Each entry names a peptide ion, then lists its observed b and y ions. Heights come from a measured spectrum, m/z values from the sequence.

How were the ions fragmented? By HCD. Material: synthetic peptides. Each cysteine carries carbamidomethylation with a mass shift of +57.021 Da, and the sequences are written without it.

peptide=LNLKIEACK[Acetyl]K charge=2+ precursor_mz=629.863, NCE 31
147.113 140 y1
228.134 939 b2
317.218 200 y2
341.218 190 b3
356.224 30 b6 2+
459.758 240 y7 2+
469.313 70 b4
477.249 170 y3
516.299 290 y8 2+
548.286 340 y4
556.810 10 b9 2+
573.321 330 y9 2+
582.397 170 b5
677.329 569 y5
711.440 60 b6
782.477 60 b7
790.413 999 y6
918.508 509 y7
942.508 40 b8
1031.592 220 y8
1112.613 30 b9
1145.635 20 y9

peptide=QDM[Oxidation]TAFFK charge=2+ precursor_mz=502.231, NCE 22
147.113 599 y1
244.093 180 b2
294.181 999 y2
380.689 240 y6 2+
391.128 60 b3
438.202 70 y7 2+
441.250 999 y3
512.287 759 y4
563.213 40 b5
613.334 729 y5
710.281 60 b6
760.370 330 y6
857.350 60 b7
875.397 260 y7

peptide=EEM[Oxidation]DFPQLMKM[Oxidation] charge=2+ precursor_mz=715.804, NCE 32
166.053 220 y1
259.092 140 b2
294.148 559 y2
382.196 50 y6 2+
406.128 40 b3
425.189 310 y3
455.730 20 y7 2+
521.155 60 b4
538.273 230 y4
666.331 60 y5
668.223 50 b5
763.384 999 y6
910.453 140 y7
1006.419 20 b8
1025.479 80 y8
1137.459 20 b9
1172.515 30 y9

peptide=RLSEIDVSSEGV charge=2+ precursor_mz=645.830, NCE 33
118.086 130 y1
175.108 260 y2
270.192 20 b2
304.150 40 y3
357.224 10 b3
357.693 50 b6 2+
391.182 30 y4
407.227 40 b7 2+
450.743 40 b8 2+
478.214 30 y5
486.267 120 b4
599.351 120 b5
714.378 999 b6
813.446 340 b7
900.479 250 b8
987.511 180 b9
1116.553 280 b10
1173.575 150 b11

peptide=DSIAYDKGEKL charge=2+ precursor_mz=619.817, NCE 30
132.102 140 y1
203.066 260 b2
260.197 200 y2
316.150 400 b3
387.187 270 b4
426.727 50 y7 2+
446.261 80 y4
462.245 260 y8 2+
518.787 240 y9 2+
550.251 40 b5
554.269 50 b10 2+
562.303 120 y10 2+
574.356 160 y5
689.383 250 y6
793.373 110 b7
852.446 519 y7
923.483 999 y8
979.437 160 b9
1107.532 40 b10

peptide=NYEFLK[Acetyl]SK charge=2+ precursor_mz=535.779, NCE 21
147.113 20 y1
234.145 90 y2
278.114 569 b2
404.250 160 y3
407.156 250 b3
478.758 170 y7 2+
517.334 190 y4
554.225 60 b4
664.403 509 y5
667.309 30 b5
793.445 999 y6
837.414 30 b6
956.509 40 y7

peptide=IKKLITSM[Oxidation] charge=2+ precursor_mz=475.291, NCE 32
166.053 999 y1
242.186 100 b2
253.085 340 y2
354.133 120 y3
370.281 80 b3
418.749 70 y7 2+
467.217 50 y4
483.365 180 b4
596.449 70 b5
697.497 60 b6
708.396 290 y6
836.491 200 y7

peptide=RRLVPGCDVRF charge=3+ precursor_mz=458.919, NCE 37
157.108 110 b2 2+
166.086 70 y1
213.650 60 b3 2+
263.185 40 b4 2+
311.711 10 b5 2+
313.210 20 b2
322.187 30 y2
340.222 30 b6 2+
420.237 60 b7 2+
421.256 490 y3
425.697 60 y7 2+
426.294 10 b3
477.751 999 b8 2+
525.362 20 b4
527.285 30 b9 2+
536.283 80 y4
696.313 50 y5
753.335 130 y6
850.388 130 y7

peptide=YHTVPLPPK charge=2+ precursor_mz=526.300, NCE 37
147.113 70 y1
244.166 410 y2
299.653 20 b5 2+
301.130 559 b2
341.218 999 y3
402.177 130 b3
444.769 60 y8 2+
454.302 10 y4
501.246 90 b4
551.355 110 y5
598.298 30 b5
650.424 40 y6
711.382 80 b6
751.471 90 y7

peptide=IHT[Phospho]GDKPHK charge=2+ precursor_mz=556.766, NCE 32
147.113 160 y1
251.150 999 b2
284.172 90 y2
381.224 260 y3
432.164 100 b3
483.713 130 b8 2+
500.224 719 y8 2+
509.319 230 y4
604.213 170 b5
681.368 290 y6
862.382 180 y7
966.419 40 b8